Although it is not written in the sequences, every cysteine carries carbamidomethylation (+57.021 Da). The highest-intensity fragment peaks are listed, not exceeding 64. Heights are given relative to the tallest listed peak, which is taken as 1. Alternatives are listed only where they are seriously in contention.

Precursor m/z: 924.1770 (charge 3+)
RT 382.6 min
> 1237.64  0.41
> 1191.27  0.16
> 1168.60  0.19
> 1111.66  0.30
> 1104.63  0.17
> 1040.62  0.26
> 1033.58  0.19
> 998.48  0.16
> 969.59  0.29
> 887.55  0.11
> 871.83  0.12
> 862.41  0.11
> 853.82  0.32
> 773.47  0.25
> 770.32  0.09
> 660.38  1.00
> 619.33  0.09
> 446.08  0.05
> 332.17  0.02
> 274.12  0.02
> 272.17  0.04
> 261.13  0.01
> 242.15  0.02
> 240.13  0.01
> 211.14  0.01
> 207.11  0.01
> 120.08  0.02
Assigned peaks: 272.17 -> y_2 | 660.38 -> y_5 | 773.47 -> y_6 | 1033.58 -> y_8 | 1104.63 -> y_9 | 1168.60 -> b_12 | 969.59 -> y_8-64 | 1040.62 -> y_9-64 | 1111.66 -> y_10-64 | 274.12 -> b_3-18 | 1237.64 -> b_13-18 | 619.33 -> b_13-18(2+) | 207.11 -> a_2 | 211.14 -> internal IP | 242.15 -> internal LQ | 261.13 -> internal M[Oxidation]L | 332.17 -> internal AM[Oxidation]L | 120.08 -> imm F
Top hit: FSGASLLNHAVASVLQAAM[Oxidation]LIPYKPR (60%)
Measured neutral mass: 2769.509 Da

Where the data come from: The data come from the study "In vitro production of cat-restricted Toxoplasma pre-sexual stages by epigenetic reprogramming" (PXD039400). Organisms in this study: Homo sapiens and Toxoplasma gondii RH. Recorded for this sample: strain: RH AP2XII-1 mAID / AP2XI-2 mAID; material: infected human foreskin fibroblast cells; genotype: AP2XII-1 and AP2XI-2 conditional double knockdown (auxin-inducible degron); treatment: indole-3-acetic acid (AP2 depletion); time: 48 h; medium: DMEM with 10% fetal bovine serum. Proteolytic enzyme: trypsin. MS used: Q Exactive HF.